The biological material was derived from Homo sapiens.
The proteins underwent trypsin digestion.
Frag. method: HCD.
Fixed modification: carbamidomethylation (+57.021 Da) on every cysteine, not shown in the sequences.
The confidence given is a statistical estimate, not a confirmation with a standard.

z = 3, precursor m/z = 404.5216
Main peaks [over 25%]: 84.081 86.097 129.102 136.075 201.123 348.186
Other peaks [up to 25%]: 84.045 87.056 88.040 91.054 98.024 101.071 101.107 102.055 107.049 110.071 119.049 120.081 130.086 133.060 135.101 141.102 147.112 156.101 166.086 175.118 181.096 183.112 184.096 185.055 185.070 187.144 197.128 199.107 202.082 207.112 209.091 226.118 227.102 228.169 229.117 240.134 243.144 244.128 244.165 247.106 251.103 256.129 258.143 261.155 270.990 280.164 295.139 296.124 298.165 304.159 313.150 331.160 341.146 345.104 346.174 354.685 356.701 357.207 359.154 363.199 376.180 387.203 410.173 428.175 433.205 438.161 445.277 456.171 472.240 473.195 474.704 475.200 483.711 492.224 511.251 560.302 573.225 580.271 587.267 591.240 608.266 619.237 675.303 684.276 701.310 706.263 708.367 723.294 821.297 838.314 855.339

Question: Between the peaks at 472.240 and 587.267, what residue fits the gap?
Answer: The two peaks differ by 115.027; this matches aspartate (D), residue mass 115.027.

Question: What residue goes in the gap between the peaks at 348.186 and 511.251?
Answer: The gap comes to 163.065. The residue that fits is tyrosine (Y), residue mass 163.063.

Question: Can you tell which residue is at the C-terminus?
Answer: Lysine [K].

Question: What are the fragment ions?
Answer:
  147.112 y1
  261.155 y2
  348.186 y3
  511.251 y4
  256.129 y4^2
  313.150 y5^2
  855.339 y7
  428.175 y7^2
  492.224 y8^2
  229.117 b2
  357.207 b3
  472.240 b4
  587.267 b5
  701.310 b6
  129.102 y1-H2O
  130.086 y1-NH3
  243.144 y2-H2O
  244.128 y2-NH3
  331.160 y3-NH3
  166.086 y3-NH3^2
  608.266 y5-NH3
  723.294 y6-NH3
  838.314 y7-NH3
  483.711 y8-NH3^2
  684.276 b6-NH3
  88.040 a1
  201.123 a2
  202.082 int(SN)
  251.103 int(YS)
  345.104 int(DDN)
  359.154 int(KDD)
  473.195 int(KDDN)
  84.081 imm. K-NH3
  86.097 imm. L/I
  87.056 imm. N
  101.107 imm. K
  136.075 imm. Y

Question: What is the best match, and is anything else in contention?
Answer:
1. DIKDDNYSNK, 99%

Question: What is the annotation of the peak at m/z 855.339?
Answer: m/z 855.339: y7, the last 7 residues (DDNYSNK), charge 1+.

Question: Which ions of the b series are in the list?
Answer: b2, b3, b4, b5 and b6.